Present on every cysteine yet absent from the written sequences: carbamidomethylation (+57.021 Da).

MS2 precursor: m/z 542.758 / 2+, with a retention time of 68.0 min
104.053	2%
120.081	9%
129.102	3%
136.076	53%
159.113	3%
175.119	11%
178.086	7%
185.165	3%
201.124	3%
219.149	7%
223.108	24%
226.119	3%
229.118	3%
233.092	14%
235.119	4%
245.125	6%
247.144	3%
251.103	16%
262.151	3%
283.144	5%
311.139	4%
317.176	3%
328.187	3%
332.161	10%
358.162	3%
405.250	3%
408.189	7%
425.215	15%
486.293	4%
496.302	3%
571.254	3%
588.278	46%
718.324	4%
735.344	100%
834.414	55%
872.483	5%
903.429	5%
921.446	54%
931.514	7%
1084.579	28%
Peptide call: YSVFYYSR (prob. 99%)
Modified residues: none
Formula: C53H69N11O14
Intensity explained: 84%
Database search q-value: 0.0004
From protein: aspartate transaminase (g.39572, A0A1B6FB09)
Residues: 105-112
Observed mass: 1083.501 Da
Residues the ladder does not order: none
Labelled peaks:
- y5, 735.34
- y6, 834.41
- y7, 921.45
- Y immonium, 136.08
- y4, 588.28
- a2, 223.11
- b2, 251.10
- y3, 425.22
- b2-H2O, 233.09
- y1, 175.12
- b3-H2O, 332.16
- F immonium, 120.08
- internal VF-CO, 219.15
- y3-NH3, 408.19
- y2-NH3, 245.13
- y7-H2O, 903.43
- internal FY-CO, 283.14
- internal FY, 311.14
- y5-NH3, 718.32
- y2, 262.15
- y4-NH3, 571.25
- internal VF, 247.14

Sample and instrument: Sample conditions: organism: Cuerna striata; material: spermatostyles (pooled from several males); extract: SDS-PAGE gel slice, in-gel tryptic digest; fraction: gel slice 2. Protein cleavage by trypsin. Run on Orbitrap Fusion Lumos.